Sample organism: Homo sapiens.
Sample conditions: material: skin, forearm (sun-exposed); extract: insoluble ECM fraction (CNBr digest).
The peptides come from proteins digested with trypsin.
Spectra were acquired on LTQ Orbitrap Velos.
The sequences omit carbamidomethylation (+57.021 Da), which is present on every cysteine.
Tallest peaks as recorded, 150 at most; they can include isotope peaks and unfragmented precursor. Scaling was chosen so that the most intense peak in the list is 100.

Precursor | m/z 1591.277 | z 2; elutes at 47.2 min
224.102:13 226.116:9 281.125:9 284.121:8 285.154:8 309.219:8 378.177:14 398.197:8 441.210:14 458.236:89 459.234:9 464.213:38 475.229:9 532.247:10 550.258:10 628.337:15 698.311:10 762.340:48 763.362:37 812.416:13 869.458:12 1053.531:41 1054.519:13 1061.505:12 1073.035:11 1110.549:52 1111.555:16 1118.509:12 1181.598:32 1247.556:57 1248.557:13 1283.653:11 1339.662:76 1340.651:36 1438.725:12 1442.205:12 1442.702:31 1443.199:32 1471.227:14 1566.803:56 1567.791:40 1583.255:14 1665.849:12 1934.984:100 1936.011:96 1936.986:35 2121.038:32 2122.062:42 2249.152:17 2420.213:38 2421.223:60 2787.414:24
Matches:
- GPSGPPGPDGNKGEP[Oxidation]GVVGAVGTAGPSGPSGLPGER [70%]
Peak identities: 1934.984 y22; 458.236 y4; 1339.662 y15; 2421.223 y27+i; 1247.556 b14; 1566.803 y18; 1110.549 y12; 762.340 b9; 1053.531 y11; 2420.213 y27; 464.213 internal-PPGPD; 2121.038 y24; 1443.199 y32(2+)+2i; 1181.598 y13; 1442.702 y32(2+)+i; 2249.152 y25; 1111.555 y12+i; 628.337 y6; 441.210 y4-NH3; 378.177 b5-H2O; 224.102 b3-H2O; 1248.557 b14+i; 812.416 y8; 1665.849 y19; 1438.725 y16; 1061.505 b12; 1118.509 b13; 869.458 y9; 1442.205 y32(2+); 532.247 b7-H2O; 550.258 b7; 281.125 b4-H2O; 475.229 b6-H2O; 226.116 internal-AGP; 284.121 internal-PGE; 285.154 internal-GAVG